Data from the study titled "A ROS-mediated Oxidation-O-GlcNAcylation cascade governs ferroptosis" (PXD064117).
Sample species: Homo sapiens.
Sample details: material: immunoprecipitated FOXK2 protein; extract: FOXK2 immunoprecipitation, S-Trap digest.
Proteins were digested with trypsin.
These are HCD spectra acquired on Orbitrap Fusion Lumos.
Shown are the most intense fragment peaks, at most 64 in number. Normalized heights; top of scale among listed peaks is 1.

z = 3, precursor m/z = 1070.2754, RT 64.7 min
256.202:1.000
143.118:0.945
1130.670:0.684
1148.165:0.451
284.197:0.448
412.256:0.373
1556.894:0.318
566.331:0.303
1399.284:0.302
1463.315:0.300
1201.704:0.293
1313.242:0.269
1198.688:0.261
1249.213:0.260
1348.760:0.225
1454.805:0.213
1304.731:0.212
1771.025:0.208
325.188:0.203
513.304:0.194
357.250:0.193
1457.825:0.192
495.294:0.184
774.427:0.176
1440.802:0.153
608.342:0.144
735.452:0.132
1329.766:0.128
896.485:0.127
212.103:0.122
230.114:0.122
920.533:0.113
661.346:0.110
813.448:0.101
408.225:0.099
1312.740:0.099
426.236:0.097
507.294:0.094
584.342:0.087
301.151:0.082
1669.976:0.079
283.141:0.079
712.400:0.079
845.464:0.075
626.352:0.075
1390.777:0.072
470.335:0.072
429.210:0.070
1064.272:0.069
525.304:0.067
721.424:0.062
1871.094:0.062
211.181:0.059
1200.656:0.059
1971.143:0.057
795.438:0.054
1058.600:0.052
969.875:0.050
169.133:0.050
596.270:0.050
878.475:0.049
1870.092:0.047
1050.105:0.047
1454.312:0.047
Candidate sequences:
- (+57.02)-IIQTAQTTPVQTVTIVQQAPLGQHQLPIK | 70%
Observed mass: 3207.804 Da
Fragment ions:
256.202:1.000 "a2+"
143.118:0.945 "a1+"
1130.670:0.684 "y10+"
1148.165:0.451 "y21++"
284.197:0.448 "b2+"
412.256:0.373 "b3+"
1556.894:0.318 "y14+"
566.331:0.303 "b5-H2O+"
1399.284:0.302 "y26++"
1463.315:0.300 "y27++"
1201.704:0.293 "y11+"
1313.242:0.269 "y24++"
1198.688:0.261 "y22++"
1249.213:0.260 "y23++"
1348.760:0.225 "y25++"
1454.805:0.213 "y27-NH3++"
1304.731:0.212 "y24-NH3++"
1771.025:0.208 "y16+"
325.188:0.203 "int. PVQ"
513.304:0.194 "b4+"
357.250:0.193 "y3+"
1457.825:0.192 "y13+"
495.294:0.184 "b4-H2O+"
774.427:0.176 "?"
1440.802:0.153 "y13-NH3+"
608.342:0.144 "?"
735.452:0.132 "y6+"
1329.766:0.128 "y12+"
896.485:0.127 "b8-H2O+"
212.103:0.122 "int. QT-H2O"
230.114:0.122 "int. QT"
920.533:0.113 "y8+"
661.346:0.110 "int. PLGQHQ"
813.448:0.101 "b7+"
408.225:0.099 "?"
1312.740:0.099 "y12-NH3+"
426.236:0.097 "int. TPVQ"
507.294:0.094 "?"
584.342:0.087 "b5+"
301.151:0.082 "int. QTA"
1669.976:0.079 "y15+"
283.141:0.079 "int. QTA-H2O"
712.400:0.079 "b6+"
845.464:0.075 "?"
626.352:0.075 "int. PVQTVT"
1390.777:0.072 "y26-NH3++"
470.335:0.072 "y4+"
429.210:0.070 "int. QTAQ"
1064.272:0.069 "prec-H2O+++"
525.304:0.067 "int. PVQTV"
721.424:0.062 "?"
1871.094:0.062 "y17+ 13C"
211.181:0.059 "?"
1200.656:0.059 "?"
1971.143:0.057 "y18+"
795.438:0.054 "b7-H2O+"
1058.600:0.052 "?"
969.875:0.050 "?"
169.133:0.050 "?"
596.270:0.050 "?"
878.475:0.049 "?"
1870.092:0.047 "y17+"
1050.105:0.047 "y19++"
1454.312:0.047 "y27-H2O++"